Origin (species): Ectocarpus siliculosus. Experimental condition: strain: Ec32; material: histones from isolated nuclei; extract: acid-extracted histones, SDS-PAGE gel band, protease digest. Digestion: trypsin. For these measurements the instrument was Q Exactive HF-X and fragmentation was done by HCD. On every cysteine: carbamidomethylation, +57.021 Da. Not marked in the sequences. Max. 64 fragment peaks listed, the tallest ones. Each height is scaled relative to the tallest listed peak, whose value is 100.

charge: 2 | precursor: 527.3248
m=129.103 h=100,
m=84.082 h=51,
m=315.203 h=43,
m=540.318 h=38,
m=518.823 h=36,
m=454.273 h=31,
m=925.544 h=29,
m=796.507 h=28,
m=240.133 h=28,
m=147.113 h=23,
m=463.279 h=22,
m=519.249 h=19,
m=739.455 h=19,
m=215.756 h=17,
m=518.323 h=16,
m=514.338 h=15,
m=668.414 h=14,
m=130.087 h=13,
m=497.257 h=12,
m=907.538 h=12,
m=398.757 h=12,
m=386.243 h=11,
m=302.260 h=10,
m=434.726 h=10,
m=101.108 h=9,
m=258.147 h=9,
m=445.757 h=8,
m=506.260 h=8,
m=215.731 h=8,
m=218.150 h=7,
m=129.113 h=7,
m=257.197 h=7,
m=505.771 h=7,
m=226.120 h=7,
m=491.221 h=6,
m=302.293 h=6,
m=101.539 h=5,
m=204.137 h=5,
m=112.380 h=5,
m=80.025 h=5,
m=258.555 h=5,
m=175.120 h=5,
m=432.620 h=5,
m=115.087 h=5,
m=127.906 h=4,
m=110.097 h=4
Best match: KEKKPQPAK (prob. 99%)
PTMs: none
Mass error: +0.8 ppm
Matched intensity: 74%
Bond coverage: 7 of 8
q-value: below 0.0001
Organism: Ectocarpus siliculosus
Explained peaks:
m=129.103 h=100 <y(1)-18>,
m=84.082 h=51 <imm(K-17)>,
m=315.203 h=43 <y(3)>,
m=540.318 h=38 <y(5)>,
m=518.823 h=36 <n/a>,
m=454.273 h=31 <b(8)^2>,
m=925.544 h=29 <y(8)>,
m=796.507 h=28 <y(7)>,
m=240.133 h=28 <b(2)-18>,
m=147.113 h=23 <y(1)>,
m=463.279 h=22 <y(8)^2>,
m=519.249 h=19 <n/a>,
m=739.455 h=19 <b(6)>,
m=215.756 h=17 <n/a>,
m=518.323 h=16 <precursor-18^2>,
m=514.338 h=15 <b(4)>,
m=668.414 h=14 <y(6)>,
m=130.087 h=13 <y(1)-17>,
m=497.257 h=12 <n/a>,
m=907.538 h=12 <b(8)>,
m=398.757 h=12 <y(7)^2>,
m=386.243 h=11 <b(3)>,
m=302.260 h=10 <n/a>,
m=434.726 h=10 <n/a>,
m=101.108 h=9 <a(1)>,
m=258.147 h=9 <b(2)>,
m=445.757 h=8 <b(8)-17^2>,
m=506.260 h=8 <n/a>,
m=215.731 h=8 <n/a>,
m=218.150 h=7 <y(2)>,
m=129.113 h=7 <n/a>,
m=257.197 h=7 <int KK>,
m=505.771 h=7 <n/a>,
m=226.120 h=7 <int PQ>,
m=491.221 h=6 <n/a>,
m=302.293 h=6 <n/a>,
m=101.539 h=5 <n/a>,
m=204.137 h=5 <n/a>,
m=112.380 h=5 <n/a>,
m=80.025 h=5 <n/a>,
m=258.555 h=5 <n/a>,
m=175.120 h=5 <n/a>,
m=432.620 h=5 <n/a>,
m=115.087 h=5 <n/a>,
m=127.906 h=4 <n/a>,
m=110.097 h=4 <n/a>